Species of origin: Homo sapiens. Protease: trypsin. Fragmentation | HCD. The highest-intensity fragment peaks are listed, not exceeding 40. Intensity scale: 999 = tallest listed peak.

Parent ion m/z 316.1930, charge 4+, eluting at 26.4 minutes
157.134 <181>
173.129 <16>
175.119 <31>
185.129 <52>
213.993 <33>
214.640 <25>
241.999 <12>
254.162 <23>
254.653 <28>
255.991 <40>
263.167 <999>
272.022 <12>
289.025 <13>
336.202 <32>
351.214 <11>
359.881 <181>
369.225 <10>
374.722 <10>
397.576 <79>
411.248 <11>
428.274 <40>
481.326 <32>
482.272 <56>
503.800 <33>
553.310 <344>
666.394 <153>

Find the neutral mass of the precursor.
Neutral mass = 4 × (m/z − 1.00728) = 1260.743 Da.

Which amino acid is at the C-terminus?
R, that is, arginine.

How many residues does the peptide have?
It contains 11 residues.

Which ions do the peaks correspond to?
157.13 a2, 175.12 y1, 185.13 b2, 214.64 y3++, 254.16 internal PR, 254.65 y4-NH3++, 263.17 y4++, 336.20 y8+++, 351.21 internal PPR, 359.88 y9+++, 397.58 y10+++, 411.25 y3-NH3, 428.27 y3, 482.27 internal PLRD, 503.80 y8++

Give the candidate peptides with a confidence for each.
ALAPLRDPPRR
Confidence in the match: very strong
Other contenders: none

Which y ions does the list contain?
y1, y3, y4, y8, y9 and y10.